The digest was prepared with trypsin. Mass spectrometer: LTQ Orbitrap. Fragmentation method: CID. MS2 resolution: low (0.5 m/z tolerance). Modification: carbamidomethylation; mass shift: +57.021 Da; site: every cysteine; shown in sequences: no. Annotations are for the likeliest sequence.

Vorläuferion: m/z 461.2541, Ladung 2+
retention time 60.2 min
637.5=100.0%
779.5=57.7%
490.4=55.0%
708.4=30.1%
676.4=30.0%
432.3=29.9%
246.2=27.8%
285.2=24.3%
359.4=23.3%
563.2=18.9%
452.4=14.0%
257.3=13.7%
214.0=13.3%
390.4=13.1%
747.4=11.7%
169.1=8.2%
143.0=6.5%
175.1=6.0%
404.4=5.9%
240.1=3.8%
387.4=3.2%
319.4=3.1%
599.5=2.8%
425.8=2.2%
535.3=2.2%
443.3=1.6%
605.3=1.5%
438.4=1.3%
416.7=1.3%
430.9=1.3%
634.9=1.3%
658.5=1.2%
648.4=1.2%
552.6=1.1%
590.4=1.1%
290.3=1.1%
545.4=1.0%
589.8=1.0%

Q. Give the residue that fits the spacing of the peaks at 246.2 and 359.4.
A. The gap is 113.2, which matches leucine or isoleucine (L/I), residue mass 113.1.

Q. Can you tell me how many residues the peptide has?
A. The peptide is 9 residues long.

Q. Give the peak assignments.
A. 175.1 y(1) +R | 246.2 y(2) +A | 359.4 y(3) +L | 490.4 y(4) +M | 637.5 y(5) +F | 319.4 y(5)^2+ | 708.4 y(6) +A | 779.5 y(7) +A | 390.4 y(7)^2+ | 425.8 y(8)^2+ +A | 143.0 b(2) +AA | 214.0 b(3) +A | 285.2 b(4) +A | 432.3 b(5) +F | 563.2 b(6) +M | 676.4 b(7) +L | 747.4 b(8) +A | 257.3 a(4) | 404.4 a(5) | 535.3 a(6) | 452.4 parent-H2O^2+

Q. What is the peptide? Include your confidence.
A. AAAAFMLAR
Confidence in the match: confident

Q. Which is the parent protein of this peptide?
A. DsbA family protein (E0H31_17770, A0A8G2IXD1, Rhizobium leguminosarum), residues 141 to 149 (shared; other genes: 2).

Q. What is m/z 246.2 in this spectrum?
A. The signal at m/z 246.2 corresponds to y(2), namely the last 2 residues (AR), charge 1+.

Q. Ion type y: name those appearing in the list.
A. y1, y2, y3, y4, y5, y6, y7 and y8.

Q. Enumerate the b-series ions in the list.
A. b2, b3, b4, b5, b6, b7 and b8.